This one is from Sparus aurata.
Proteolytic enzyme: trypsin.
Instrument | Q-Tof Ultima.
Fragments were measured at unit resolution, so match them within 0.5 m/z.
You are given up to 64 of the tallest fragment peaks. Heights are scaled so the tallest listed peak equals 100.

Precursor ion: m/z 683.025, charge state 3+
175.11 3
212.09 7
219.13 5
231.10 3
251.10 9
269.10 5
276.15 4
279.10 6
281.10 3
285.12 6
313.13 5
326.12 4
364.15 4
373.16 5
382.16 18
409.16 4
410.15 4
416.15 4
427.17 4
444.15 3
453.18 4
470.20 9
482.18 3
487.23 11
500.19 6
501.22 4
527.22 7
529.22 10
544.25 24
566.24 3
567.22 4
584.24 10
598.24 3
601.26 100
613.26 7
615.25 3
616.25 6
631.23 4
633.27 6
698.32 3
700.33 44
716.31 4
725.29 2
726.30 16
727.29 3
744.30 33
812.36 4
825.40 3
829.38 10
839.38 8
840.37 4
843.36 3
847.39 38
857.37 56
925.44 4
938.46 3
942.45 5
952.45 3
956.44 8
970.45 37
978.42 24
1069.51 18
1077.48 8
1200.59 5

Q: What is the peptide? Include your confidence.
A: LMHFSQLLVMFVGGPNTR - very high, 99%

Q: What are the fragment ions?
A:
- 175.11: y1
- 276.15: y2
- 487.23: y4
- 544.25: y5
- 601.26: y6
- 700.33: y7
- 847.39: y8
- 978.42: y9
- 1077.48: y10
- 382.16: b3
- 529.22: b4
- 616.25: b5
- 744.30: b6
- 857.37: b7
- 970.45: b8
- 1069.51: b9
- 1200.59: b10
- 470.20: y4-NH3
- 527.22: y5-NH3
- 584.24: y6-NH3
- 364.15: b3-H2O
- 598.24: b5-H2O
- 726.30: b6-H2O
- 839.38: b7-H2O
- 952.45: b8-H2O
- 942.45: a8

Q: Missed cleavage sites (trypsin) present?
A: None present.

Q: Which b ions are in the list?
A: b3, b4, b5, b6, b7, b8, b9 and b10.

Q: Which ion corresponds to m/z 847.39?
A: The peak at m/z 847.39 is the ion y8, which here means the last 8 residues (FVGGPNTR), charge 1+.